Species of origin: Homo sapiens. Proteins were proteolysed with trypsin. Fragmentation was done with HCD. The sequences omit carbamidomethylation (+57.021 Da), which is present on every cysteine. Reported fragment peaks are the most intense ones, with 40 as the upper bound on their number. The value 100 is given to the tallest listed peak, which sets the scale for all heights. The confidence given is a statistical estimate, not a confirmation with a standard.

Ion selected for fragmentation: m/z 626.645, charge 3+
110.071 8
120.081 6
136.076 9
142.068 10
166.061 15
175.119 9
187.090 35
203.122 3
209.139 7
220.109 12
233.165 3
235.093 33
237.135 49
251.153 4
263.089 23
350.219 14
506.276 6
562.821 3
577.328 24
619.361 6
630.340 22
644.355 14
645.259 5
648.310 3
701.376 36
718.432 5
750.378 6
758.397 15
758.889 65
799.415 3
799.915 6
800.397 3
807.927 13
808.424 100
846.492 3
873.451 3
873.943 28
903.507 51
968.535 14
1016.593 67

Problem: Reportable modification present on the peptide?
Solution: Yes, the following: deamidation on N4.

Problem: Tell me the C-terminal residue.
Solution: R, arginine.

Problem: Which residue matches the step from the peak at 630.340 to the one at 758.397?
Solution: With a residue mass of 128.059, glutamine (Q) matches the gap of 128.057.

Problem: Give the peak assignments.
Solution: y1 (175.12), y5 (630.34), y6 (758.40), y8 (968.54), y9^2 (562.82), y10^2 (644.36), y11^2 (701.38), y12^2 (758.89), y13^2 (808.42), y14^2 (873.94), b2 (263.09), y12-NH3^2 (750.38), y13-NH3^2 (799.92), a2 (235.09), immonium Y (136.08)

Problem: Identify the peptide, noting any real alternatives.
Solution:
- MMVN[Deamidated]NYRPLQPLMNR (prob. 98%)

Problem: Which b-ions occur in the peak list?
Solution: b2.